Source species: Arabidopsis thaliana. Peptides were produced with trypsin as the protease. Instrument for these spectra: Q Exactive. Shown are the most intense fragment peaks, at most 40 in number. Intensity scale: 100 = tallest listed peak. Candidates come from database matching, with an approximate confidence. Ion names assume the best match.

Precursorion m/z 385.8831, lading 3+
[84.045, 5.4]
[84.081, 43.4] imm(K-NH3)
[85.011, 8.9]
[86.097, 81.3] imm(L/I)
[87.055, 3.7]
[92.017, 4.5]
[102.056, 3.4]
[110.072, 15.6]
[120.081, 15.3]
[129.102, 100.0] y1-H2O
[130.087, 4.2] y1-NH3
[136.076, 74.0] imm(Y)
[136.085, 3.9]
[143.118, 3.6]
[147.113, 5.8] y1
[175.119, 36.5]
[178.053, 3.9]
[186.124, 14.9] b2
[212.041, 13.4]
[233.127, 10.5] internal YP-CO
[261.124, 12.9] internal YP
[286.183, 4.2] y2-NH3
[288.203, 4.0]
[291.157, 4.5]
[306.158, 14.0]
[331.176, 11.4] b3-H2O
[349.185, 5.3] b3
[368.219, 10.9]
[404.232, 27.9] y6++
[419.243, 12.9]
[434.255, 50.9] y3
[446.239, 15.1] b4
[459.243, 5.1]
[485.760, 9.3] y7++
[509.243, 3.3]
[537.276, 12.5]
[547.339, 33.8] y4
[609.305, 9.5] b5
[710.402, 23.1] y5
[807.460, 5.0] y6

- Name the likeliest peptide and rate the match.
  GKYPYIMRK [99%]

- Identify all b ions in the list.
  b2, b3, b4 and b5.